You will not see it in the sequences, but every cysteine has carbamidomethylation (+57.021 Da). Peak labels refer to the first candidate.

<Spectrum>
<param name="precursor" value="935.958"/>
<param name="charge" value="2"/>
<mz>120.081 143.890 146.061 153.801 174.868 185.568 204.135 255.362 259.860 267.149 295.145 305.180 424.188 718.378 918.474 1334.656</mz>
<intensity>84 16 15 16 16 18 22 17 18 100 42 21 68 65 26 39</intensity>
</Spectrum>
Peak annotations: 204.14 -> y2, 305.18 -> y3, 718.38 -> y7, 918.47 -> y9, 1334.66 -> y13, 295.15 -> b2, 424.19 -> b3, 267.15 -> a2, 120.08 -> Imm-F
What it could be:
1. FFELDATESLGENLTGK [0.90]
Modified residues: none
Molecular formula: C83H127N19O30
Monoisotopic mass: 1869.8996 Da
Matched intensity: 80%
Neutral mass: 1869.901 Da

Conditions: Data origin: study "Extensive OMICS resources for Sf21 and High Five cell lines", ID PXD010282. Species in the dataset: Spodoptera frugiperda and Trichoplusia ni. The sample: strain: High Five; material: cells; extract: tryptic peptides, high pH reversed-phase prefractionated; method: MaxQuant Andromeda peak list, HCD FTMS. Digested with trypsin. The peak lists were processed by MaxQuant, which moves fragments of known charge to their 1+ m/z.